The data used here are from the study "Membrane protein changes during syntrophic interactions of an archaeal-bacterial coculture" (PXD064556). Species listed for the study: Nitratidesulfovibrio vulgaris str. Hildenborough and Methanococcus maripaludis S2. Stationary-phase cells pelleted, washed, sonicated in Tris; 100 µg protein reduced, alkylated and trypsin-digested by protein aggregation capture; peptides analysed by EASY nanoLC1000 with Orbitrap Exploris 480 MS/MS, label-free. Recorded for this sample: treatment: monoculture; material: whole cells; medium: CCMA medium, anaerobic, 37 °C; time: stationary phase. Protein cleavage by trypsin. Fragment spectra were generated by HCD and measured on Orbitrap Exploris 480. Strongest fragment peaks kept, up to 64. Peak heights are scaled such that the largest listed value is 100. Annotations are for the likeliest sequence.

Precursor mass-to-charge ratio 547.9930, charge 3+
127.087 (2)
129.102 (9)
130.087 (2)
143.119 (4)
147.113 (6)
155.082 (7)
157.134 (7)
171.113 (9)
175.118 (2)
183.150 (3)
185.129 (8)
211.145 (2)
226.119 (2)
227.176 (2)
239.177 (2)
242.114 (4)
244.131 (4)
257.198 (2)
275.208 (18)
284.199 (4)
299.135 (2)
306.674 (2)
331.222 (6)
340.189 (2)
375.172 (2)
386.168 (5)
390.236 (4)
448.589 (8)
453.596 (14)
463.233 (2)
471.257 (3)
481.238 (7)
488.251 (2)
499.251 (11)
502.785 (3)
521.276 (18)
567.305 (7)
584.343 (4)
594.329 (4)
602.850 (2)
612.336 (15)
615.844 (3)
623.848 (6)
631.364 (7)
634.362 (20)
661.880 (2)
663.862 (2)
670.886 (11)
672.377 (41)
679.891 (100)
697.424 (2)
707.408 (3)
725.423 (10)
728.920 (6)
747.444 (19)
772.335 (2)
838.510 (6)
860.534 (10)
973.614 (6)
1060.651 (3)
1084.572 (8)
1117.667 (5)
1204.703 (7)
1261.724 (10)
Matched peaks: y1 (147.11); y2 (275.21); y3 (390.24); y4 (521.28); y5 (634.36); y6 (747.44); y7 (860.53); y8 (973.61); y9 (1060.65); y10 (1117.67); y11 (1204.70); y11²⁺ (602.85); y12 (1261.72); y12²⁺ (631.36); y13²⁺ (679.89); y13³⁺ (453.60); b2 (171.11); b3 (284.20); y1-H2O (129.10); y1-NH3 (130.09); y2-H2O (257.20); y13-H2O²⁺ (670.89); a2 (143.12); internal-PG-CO (127.09); internal-PG (155.08); internal-IP-CO (183.15); internal-IP (211.15); internal-LL (227.18); internal-PGS (242.11); internal-DK (244.13); internal-PGSG (299.14); internal-MDK (375.17); internal-PGSGS (386.17); internal-PGSGSL (499.25)
Candidate peptides: {"LGIPGSGSLLLIMDKK": 0.99}
Monoisotopic mass: 1640.9535 Da | Precursor error: +2.2 ppm | Intensity explained: 65% | Bond coverage: 14 of 15 | Neutral mass: 1640.957 Da | Order not shown by the fragments: L1-G2